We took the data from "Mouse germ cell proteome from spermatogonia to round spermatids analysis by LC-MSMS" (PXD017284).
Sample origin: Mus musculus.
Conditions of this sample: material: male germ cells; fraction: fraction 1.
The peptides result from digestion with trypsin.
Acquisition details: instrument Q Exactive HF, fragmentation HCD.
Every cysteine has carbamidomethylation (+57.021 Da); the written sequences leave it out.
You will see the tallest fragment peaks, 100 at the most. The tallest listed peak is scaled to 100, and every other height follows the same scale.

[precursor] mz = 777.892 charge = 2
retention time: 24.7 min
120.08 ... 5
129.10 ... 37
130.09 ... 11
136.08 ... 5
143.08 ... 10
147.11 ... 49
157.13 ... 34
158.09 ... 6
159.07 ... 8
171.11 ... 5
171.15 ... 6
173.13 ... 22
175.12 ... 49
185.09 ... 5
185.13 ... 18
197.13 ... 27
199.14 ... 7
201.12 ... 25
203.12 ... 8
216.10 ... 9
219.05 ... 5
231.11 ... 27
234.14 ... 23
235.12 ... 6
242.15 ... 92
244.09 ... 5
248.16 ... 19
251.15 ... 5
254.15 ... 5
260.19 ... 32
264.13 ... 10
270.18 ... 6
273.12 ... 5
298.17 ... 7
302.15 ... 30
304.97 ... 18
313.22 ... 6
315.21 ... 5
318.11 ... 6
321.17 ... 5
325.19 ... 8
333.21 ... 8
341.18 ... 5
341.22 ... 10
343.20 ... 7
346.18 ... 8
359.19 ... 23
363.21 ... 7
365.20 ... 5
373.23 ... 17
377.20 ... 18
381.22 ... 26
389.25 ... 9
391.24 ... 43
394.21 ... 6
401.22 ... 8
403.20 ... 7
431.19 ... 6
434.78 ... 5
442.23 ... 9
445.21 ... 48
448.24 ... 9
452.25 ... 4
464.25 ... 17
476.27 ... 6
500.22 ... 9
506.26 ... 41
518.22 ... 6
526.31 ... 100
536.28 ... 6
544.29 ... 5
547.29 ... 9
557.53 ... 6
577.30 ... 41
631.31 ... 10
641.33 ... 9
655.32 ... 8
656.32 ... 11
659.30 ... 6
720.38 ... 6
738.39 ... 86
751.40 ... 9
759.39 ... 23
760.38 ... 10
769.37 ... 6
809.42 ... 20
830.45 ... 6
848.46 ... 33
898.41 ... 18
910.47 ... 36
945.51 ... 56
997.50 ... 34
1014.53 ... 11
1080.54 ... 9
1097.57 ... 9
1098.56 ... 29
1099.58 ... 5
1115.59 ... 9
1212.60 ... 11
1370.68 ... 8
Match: ALGTNTSTAPN(deam)HTLR
Match confidence: secure
Other possibilities: none found
Molecular formula: C64H107N21O24; Monoisotopic mass: 1553.7798 Da; Explained intensity: 34%; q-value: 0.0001; Protein: E3 SUMO-protein ligase RanBP2 (Ranbp2, Q9ERU9); Residues: 1301-1315; Protein's organism: Mus musculus; Precursor neutral mass: 1553.769 Da
Fragment annotation: y4 526.31; b3 242.15; y6 738.39; y1 175.12; y8 910.47; a2 157.13; y9 997.50; y10 1098.56; y7 809.42; b2 185.13; y11 1212.60; y10-H2O 1080.54; y5 641.33; y3 389.25; y13 1370.68; b4-H2O 325.19; b4 343.20; y6-H2O 720.38; y1-NH3 158.09; int GTN 273.12